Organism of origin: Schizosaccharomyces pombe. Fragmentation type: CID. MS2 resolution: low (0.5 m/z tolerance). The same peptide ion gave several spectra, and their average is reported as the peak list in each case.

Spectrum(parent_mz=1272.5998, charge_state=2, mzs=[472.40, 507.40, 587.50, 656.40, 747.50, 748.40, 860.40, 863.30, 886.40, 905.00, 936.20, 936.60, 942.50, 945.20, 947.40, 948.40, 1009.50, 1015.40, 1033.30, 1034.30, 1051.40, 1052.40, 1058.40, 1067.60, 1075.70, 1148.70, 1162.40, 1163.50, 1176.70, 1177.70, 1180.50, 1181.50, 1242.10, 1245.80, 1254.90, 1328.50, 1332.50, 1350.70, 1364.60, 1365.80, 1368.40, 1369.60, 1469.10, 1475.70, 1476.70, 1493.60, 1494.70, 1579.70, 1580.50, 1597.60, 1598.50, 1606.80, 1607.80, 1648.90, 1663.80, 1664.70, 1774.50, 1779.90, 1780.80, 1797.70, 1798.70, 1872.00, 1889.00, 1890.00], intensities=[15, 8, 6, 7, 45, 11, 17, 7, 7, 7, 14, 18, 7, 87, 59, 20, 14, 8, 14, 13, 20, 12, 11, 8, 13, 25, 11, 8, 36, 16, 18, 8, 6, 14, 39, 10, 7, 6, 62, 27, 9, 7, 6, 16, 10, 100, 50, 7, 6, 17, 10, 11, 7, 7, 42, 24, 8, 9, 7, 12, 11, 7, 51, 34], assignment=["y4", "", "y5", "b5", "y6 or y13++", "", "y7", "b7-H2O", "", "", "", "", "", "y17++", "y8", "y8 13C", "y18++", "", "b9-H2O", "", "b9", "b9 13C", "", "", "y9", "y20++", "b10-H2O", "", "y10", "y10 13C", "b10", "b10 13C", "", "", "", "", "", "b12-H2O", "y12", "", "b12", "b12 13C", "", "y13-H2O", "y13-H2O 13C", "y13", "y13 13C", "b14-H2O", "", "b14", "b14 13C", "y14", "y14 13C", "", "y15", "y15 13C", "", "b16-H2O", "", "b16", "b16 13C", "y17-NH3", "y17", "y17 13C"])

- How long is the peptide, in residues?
  Residues: 22.

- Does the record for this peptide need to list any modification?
  Yes. To report: carbamidomethylation on C17.

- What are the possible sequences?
  - FTYDEPQGIESTTQSIC(cam)DLALR (prob. 99%)

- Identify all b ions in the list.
  b5, b9, b10, b12, b14 and b16.

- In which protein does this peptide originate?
  Probable proteasome subunit alpha type-5 (pup2, Q9UT97), residues 101 to 122.

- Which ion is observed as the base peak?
  The ion y13 accounts for m/z 1493.60: the last 13 residues (ESTTQSICDLALR), charge 1+.